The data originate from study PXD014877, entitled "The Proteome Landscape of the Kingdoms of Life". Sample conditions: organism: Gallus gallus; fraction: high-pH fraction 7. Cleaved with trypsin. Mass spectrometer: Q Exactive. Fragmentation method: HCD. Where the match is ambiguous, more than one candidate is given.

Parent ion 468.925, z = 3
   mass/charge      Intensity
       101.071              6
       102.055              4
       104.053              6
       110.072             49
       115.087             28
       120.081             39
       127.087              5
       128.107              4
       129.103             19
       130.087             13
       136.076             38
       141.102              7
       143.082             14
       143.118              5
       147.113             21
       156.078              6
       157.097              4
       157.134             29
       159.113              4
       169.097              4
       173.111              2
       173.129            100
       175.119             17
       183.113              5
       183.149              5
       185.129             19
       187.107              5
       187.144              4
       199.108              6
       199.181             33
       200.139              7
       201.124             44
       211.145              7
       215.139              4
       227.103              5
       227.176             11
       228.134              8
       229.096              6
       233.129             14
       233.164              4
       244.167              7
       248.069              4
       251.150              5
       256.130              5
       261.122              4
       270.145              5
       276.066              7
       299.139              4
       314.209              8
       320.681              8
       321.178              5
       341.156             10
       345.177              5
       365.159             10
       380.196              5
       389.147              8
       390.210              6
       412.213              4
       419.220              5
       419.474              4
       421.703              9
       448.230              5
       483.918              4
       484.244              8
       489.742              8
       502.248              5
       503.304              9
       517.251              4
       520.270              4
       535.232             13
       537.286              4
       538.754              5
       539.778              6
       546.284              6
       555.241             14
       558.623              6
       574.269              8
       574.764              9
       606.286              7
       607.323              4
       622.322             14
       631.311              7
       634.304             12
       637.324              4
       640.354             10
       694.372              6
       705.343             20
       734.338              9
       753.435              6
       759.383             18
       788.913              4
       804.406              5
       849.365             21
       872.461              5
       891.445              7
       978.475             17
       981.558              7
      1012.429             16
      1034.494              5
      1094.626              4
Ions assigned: H immonium 110.072; a2 173.129; b2-H2O 183.113; b2 201.124; int AVG 228.134; b3 314.209; y3 341.156; int SSVA 345.177; y10++ 489.742; y5 535.232; y11++ 546.284; y6 634.304; y7 705.343; y8 804.406; y9 891.445; y10 978.475
Call: SLLISSVAVGHHAN (very strong)
Mods: none | Molecular formula: C61H101N19O19 | Matched intensity: 30% | Cleavages seen: 9 of 13 | Taxon: Gallus gallus | Neutral mass: 1403.753 Da | Residues whose order the peaks leave open: S1-L2, G10-H11, H12-N14